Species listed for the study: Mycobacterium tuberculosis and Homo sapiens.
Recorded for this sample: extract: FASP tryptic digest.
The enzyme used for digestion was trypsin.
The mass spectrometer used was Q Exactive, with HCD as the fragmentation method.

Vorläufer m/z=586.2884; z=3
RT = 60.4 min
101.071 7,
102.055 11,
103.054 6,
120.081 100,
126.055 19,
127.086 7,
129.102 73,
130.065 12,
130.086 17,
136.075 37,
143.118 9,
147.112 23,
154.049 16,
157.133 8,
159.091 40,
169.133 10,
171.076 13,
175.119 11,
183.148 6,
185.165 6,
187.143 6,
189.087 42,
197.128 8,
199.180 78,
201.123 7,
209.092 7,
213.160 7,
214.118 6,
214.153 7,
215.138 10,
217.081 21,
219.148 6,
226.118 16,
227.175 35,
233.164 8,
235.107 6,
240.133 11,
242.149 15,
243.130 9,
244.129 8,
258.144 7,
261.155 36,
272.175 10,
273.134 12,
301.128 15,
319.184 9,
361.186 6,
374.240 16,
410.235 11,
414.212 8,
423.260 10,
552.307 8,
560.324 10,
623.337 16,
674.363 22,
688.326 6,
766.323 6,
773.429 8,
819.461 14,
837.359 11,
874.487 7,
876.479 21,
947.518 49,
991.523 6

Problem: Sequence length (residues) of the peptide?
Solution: Number of residues: 14.

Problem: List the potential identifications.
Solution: SEEEKYAFVNWINK
Certainty: almost certain, 99%

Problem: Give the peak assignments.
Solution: {"y1": 147.112, "y2": 261.155, "y3": 374.240, "y4": 560.324, "y5": 674.363, "y6": 773.429, "y8": 991.523, "b2": 217.081, "b6": 766.323, "b7": 837.359, "y1-H2O": 129.102, "y1-NH3": 130.086, "y2-NH3": 244.129, "a2": 189.087, "FVN internal": 361.186, "NWI internal": 414.212, "immonium E": 102.055, "immonium F": 120.081, "immonium Y": 136.075, "immonium W": 159.091}

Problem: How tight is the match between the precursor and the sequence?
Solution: Against the calculated m/z of 586.2895, the error is -1.9 ppm.

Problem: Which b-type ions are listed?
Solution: b2, b6 and b7.

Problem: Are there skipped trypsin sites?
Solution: Missed cleavages: 1; C-terminal to K5.

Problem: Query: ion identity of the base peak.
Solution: m/z 120.081 = immonium F; the immonium ion of phenylalanine.